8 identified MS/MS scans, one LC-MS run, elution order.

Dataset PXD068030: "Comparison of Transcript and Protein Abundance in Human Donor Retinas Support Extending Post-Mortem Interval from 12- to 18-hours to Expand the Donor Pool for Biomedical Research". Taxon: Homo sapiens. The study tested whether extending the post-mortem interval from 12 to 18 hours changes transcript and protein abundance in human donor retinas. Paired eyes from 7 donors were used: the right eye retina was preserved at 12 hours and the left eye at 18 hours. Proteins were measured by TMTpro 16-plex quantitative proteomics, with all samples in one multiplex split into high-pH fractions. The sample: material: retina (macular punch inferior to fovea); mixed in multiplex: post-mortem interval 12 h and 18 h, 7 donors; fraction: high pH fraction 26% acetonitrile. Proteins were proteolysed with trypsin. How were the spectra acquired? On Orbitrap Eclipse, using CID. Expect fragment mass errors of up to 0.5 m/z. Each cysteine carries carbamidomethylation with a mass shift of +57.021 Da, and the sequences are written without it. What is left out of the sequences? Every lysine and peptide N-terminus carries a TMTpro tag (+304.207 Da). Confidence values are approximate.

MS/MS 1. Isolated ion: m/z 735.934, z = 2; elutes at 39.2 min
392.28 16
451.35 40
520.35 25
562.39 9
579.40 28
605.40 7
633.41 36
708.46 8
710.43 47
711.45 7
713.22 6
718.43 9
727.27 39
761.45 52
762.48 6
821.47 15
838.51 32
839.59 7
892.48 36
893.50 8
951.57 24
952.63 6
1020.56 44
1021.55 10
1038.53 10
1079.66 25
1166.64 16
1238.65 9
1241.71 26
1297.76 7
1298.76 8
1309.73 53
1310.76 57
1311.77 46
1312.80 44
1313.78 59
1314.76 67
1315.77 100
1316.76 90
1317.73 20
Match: SQLQMQK
Reliability: very strong, 99%
Close rivals: -
Formula: C51[13C]14H113N13[15N]4O18S
Calculated monoisotopic mass: 1469.8521 Da
Species: Homo sapiens
Neutral mass: 1469.853 Da
Order taken from the database: none
Assigned peaks: 761.45 -> b4+, 710.43 -> y3+, 1020.56 -> b6+, 451.35 -> y1+, 727.27 -> p-H2O++, 892.48 -> b5+, 633.41 -> b3+, 838.51 -> y4+, 579.40 -> y2+, 1079.66 -> y6+, 520.35 -> b2+, 951.57 -> y5+, 392.28 -> b1+, 821.47 -> y4-NH3+, 1021.55 -> b6+ iso1, 562.39 -> y2-NH3+, 893.50 -> b5+ iso1, 605.40 -> a3+, 839.59 -> y4+ iso1, 711.45 -> y3+ iso1, 762.48 -> b4+ iso1, 952.63 -> y5+ iso1

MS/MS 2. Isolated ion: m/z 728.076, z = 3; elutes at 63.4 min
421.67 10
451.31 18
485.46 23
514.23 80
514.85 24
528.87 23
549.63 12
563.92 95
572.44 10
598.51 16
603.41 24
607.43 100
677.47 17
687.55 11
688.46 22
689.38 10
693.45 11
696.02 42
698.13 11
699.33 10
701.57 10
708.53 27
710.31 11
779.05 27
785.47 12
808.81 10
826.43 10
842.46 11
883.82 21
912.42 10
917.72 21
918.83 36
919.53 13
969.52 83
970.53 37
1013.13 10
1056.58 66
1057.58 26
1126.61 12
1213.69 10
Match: LGGAPAAQGVSPSPSAILER
Reliability: strong, 90%
Close rivals: -
Formula: C89[13C]7H161N25[15N]2O30
Calculated monoisotopic mass: 2181.2078 Da
Species: Homo sapiens
Neutral mass: 2181.206 Da
Order taken from the database: L1-G3, P5-A7, Q8-V10, P12-S13, S15-I17, L18-R20
Assigned peaks: 563.92 -> b10++, 969.52 -> y9+, 1056.58 -> y10+, 1057.58 -> y10+ iso1, 603.41 -> b4+, 528.87 -> y10++, 485.46 -> y9++, 688.46 -> y6+, 883.82 -> b17++, 598.51 -> b11-H2O++ or y12-NH3++, 785.47 -> y7+, 1126.61 -> b10+, 842.46 -> b7+, 826.43 -> y17++, 1213.69 -> b11+, 689.38 -> y6+ iso1

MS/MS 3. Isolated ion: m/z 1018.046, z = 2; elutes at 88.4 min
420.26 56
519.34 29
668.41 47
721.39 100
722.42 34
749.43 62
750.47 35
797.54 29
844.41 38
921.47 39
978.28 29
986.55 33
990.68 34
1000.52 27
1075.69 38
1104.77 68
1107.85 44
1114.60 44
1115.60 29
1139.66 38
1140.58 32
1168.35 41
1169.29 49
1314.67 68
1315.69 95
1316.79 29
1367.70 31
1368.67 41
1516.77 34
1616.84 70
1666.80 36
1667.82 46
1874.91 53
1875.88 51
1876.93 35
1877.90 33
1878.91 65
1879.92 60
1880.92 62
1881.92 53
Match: DVSDTVAFVEWIPPR
Reliability: very strong, 99%
Close rivals: -
Formula: C88[13C]7H144N20[15N]2O27
Calculated monoisotopic mass: 2034.0747 Da
Species: Homo sapiens
Neutral mass: 2034.077 Da
Order taken from the database: S3-D4, T5-V6, A7-F8, W11-I12, P13-R15
Assigned peaks: 721.39 -> b4+, 1314.67 -> y11+, 420.26 -> b1+, 668.41 -> y5+, 1667.82 -> b12+ iso1, 1114.60 -> y9+, 921.47 -> b6+, 1139.66 -> b8+, 1666.80 -> b12+, 1516.77 -> y13+, 722.42 -> b4+ iso1, 1140.58 -> b8+ iso1, 1367.70 -> b10+, 1115.60 -> y9+ iso1, 519.34 -> b2+, 797.54 -> y6+

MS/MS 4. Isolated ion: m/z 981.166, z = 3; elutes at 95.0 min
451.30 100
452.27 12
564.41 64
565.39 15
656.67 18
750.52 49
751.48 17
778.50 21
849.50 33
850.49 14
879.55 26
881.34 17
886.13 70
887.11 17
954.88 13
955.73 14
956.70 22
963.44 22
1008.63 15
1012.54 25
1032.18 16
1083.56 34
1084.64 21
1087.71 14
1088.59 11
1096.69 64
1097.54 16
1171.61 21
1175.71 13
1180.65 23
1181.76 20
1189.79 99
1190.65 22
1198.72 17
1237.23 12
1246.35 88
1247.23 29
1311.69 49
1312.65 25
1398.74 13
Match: TLCVAYADLSENEYEEWLK
Reliability: very strong, 99%
Close rivals: -
Formula: C120[13C]14H203N25[15N]4O42S
Calculated monoisotopic mass: 2940.4712 Da
Species: Homo sapiens
Neutral mass: 2940.476 Da
Order taken from the database: T1-V4, E11-E13
Assigned peaks: 451.30 -> y1+, 1189.79 -> b17++, 1246.35 -> b18++, 886.13 -> b13++, 1096.69 -> b16++, 564.41 -> y2+, 750.52 -> y3+, 1311.69 -> b9+, 1083.56 -> b7+, 849.50 -> b5+, 879.55 -> y4+, 1012.54 -> b6+, 1312.65 -> b9+ iso1, 1180.65 -> b8-H2O+ or b17-H2O++, 956.70 -> y13-H2O++, 1171.61 -> y6+, 1084.64 -> b7+ iso1, 778.50 -> b4+, 656.67 -> b9++, 751.48 -> y3+ iso1, 1198.72 -> b8+, 1032.18 -> b15++, 1008.63 -> y5+, 565.39 -> y2+ iso1, 850.49 -> b5+ iso1, 1087.71 -> b16-H2O++, 1398.74 -> b10+, 452.27 -> y1+ iso1, 1237.23 -> b18-H2O++

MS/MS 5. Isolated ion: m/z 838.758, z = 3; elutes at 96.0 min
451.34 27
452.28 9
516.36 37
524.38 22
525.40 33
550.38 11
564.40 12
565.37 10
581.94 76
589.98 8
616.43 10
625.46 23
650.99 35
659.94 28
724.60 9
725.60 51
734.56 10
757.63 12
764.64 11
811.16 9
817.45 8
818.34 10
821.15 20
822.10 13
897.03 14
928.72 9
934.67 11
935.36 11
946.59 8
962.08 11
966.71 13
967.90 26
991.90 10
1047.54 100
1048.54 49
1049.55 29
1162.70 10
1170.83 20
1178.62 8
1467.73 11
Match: DGVADSTVISSMPCLLM(+15.99)ELR
Reliability: strong, 90%
Close rivals: -
Formula: C99[13C]7H181N25[15N]2O36S3
Calculated monoisotopic mass: 2513.2500 Da
Species: Homo sapiens
Neutral mass: 2513.252 Da
Order taken from the database: D1-A4, D5-V8, P13-L16, M17-L19
Assigned peaks: 1047.54 -> y8+, 581.94 -> b9++, 725.60 -> b12-H2O++, 1048.54 -> y8+ iso1, 525.40 -> b8++, 659.94 -> b11-H2O++, 625.46 -> b10++, 524.38 -> y8++, 1170.83 -> b19++, 564.40 -> y4+, 1467.73 -> b12+, 934.67 -> y16++, 734.56 -> b12++, 1162.70 -> b9+, 616.43 -> b10-H2O++, 724.60 -> y12-H2O++, 1178.62 -> y9+, 589.98 -> y9++

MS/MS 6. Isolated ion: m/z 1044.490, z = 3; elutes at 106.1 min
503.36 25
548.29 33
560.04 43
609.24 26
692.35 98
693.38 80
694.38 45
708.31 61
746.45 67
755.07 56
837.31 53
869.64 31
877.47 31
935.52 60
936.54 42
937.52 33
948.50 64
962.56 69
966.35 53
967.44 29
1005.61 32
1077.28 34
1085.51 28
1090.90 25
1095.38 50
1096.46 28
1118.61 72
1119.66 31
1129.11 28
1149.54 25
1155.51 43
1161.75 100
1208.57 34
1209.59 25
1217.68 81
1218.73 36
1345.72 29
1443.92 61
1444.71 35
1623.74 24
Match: GADVVMAGIVQYNDWLEEECGNMAR
Reliability: very strong, 99%
Close rivals: -
Formula: C127[13C]7H208N34[15N]2O44S3
Calculated monoisotopic mass: 3130.4483 Da
Species: Homo sapiens
Neutral mass: 3130.448 Da
Order taken from the database: G1-V5, N13-D14, C20-M23, A24-R25
Assigned peaks: 1217.68 -> b10+, 1118.61 -> b9+, 962.56 -> b15++, 746.45 -> b5+, 948.50 -> b7+, 708.31 -> y6+, 1443.92 -> b23++, 755.07 -> b12++, 966.35 -> y8+, 837.31 -> y7+, 1095.38 -> y9+, 1218.73 -> b10+ iso1, 1208.57 -> y10+, 548.29 -> y5+ or b3+, 1005.61 -> b8+, 869.64 -> b14++, 1119.66 -> b9+ iso1, 877.47 -> b6+, 1345.72 -> b11+, 967.44 -> y8+ iso1, 1096.46 -> y9+ iso1, 609.24 -> b10++, 1209.59 -> y10+ iso1, 503.36 -> b8++, 1623.74 -> y13+

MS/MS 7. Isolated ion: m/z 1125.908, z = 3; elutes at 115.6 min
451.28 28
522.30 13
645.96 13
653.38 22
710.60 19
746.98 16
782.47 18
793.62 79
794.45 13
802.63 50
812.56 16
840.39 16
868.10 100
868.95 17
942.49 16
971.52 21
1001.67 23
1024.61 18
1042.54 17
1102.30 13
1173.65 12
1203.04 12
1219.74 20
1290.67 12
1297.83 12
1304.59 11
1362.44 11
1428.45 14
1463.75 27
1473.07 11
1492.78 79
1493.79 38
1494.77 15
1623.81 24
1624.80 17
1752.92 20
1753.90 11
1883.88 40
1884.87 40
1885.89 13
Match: NQLDIISMAETTMMPEEIELEMAK
Reliability: strong, 90%
Close rivals: -
Formula: C132[13C]14H245N29[15N]4O48S4
Calculated monoisotopic mass: 3374.6979 Da
Species: Homo sapiens
Neutral mass: 3374.702 Da
Order taken from the database: N1-I6, S7-M8, T11-M13, P15-I18, E19-L20
Assigned peaks: 868.10 -> b13-H2O++, 1492.78 -> y10+, 802.63 -> b12-H2O++, 1883.88 -> b14+, 1884.87 -> b14+ iso1, 1493.79 -> y10+ iso1, 451.28 -> y1+, 1623.81 -> y11+, 1001.67 -> b6+, 653.38 -> y3+, 1219.74 -> b8+, 1752.92 -> b13+, 710.60 -> b10++, 1024.61 -> y6+, 782.47 -> y4+, 1624.80 -> y11+ iso1, 812.56 -> y11++, 746.98 -> y10++, 942.49 -> b14++, 645.96 -> b9++, 522.30 -> y2+, 1290.67 -> b9+, 1297.83 -> b20++, 1362.44 -> b21++, 1753.90 -> b13+ iso1

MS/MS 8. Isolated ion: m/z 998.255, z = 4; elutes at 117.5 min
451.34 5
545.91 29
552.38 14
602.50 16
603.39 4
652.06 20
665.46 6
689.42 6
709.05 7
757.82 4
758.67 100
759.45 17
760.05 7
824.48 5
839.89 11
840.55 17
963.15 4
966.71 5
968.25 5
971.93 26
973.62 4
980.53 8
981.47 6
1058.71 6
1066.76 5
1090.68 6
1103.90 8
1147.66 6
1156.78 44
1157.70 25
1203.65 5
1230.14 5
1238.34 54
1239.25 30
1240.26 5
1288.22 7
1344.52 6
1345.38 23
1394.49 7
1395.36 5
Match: GVEVTDNALVNVYPVGEDYYACTETNFITK
Reliability: strong, 90%
Close rivals: -
Formula: C166[13C]14H275N37[15N]4O58S
Calculated monoisotopic mass: 3988.9901 Da
Species: Homo sapiens
Neutral mass: 3988.991 Da
Order taken from the database: G1-V4, T5-A8, N11-V12, P14-V15, E17-F27
Assigned peaks: 758.67 -> b12++, 1238.34 -> y18++, 1156.78 -> y7+ or y17++, 545.91 -> b8++, 652.06 -> b10++, 602.50 -> b9++, 552.38 -> y2+, 839.89 -> b13++, 1394.49 -> y21++, 665.46 -> y3+, 1058.71 -> y15++, 1344.52 -> y20++, 1147.66 -> y17-H2O++, 689.42 -> b4+, 1090.68 -> b8+, 966.71 -> b16++, 451.34 -> y1+, 1203.65 -> b9+